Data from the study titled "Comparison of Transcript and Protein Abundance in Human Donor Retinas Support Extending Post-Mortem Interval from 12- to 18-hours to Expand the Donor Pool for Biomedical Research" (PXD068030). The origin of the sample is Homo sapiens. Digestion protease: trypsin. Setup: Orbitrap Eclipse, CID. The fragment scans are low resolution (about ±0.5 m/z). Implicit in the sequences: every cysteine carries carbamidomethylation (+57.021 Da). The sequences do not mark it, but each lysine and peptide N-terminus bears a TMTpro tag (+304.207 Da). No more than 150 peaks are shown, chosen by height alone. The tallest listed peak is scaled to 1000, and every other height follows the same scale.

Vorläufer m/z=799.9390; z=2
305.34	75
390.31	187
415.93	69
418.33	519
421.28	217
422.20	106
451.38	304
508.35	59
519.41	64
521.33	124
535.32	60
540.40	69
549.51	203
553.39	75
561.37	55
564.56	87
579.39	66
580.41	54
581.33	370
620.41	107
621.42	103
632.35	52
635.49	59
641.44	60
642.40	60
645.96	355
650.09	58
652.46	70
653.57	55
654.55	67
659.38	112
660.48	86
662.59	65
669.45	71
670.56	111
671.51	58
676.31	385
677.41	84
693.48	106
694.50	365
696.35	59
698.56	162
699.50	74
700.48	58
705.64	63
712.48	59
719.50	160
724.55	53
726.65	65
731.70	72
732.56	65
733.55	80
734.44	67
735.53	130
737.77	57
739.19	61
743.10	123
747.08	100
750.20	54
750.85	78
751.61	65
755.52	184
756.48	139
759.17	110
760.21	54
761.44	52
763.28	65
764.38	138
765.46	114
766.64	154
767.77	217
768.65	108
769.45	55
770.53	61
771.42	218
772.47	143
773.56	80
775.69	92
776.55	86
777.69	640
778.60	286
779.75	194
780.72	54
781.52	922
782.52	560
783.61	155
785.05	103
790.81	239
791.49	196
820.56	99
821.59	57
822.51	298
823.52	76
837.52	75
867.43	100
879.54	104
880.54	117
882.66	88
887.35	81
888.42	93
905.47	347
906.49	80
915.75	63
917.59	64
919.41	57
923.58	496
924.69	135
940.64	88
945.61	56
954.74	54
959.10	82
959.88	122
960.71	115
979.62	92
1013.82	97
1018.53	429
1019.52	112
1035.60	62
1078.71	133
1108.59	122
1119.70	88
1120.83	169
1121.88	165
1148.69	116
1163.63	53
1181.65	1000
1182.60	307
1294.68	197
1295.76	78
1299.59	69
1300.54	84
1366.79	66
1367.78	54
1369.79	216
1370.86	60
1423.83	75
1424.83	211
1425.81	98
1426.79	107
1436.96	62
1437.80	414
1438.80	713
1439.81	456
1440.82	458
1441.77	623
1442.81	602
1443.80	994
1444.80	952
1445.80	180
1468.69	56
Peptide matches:
1. LYLQTPTSSER	99%
Modifications: only the fixed ones; Calculated monoisotopic mass: 1597.8636 Da; Precursor mass error: -0.1 ppm; Share of listed intensity explained: 25%; Bonds covered: 8 of 10; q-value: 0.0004
Ions assigned: a1 = 390.31 | b1 = 418.33 | a2 = 553.39 | y5-H2O = 561.37 | y5 = 579.39 | b2 = 581.33 | y6 = 676.31 | y6 iso1 = 677.41 | b3 = 694.50 | precursor-H2O++ = 790.81 | b4 = 822.51 | b4 iso1 = 823.52 | y8-NH3 = 888.42 | y8 = 905.47 | y8 iso1 = 906.49 | b5 = 923.58 | b5 iso1 = 924.69 | y9 = 1018.53 | y9 iso1 = 1019.52 | y10-H2O = 1163.63 | y10 = 1181.65 | y10 iso1 = 1182.60 | b9 = 1295.76 | b10 = 1424.83 | b10 iso1 = 1425.81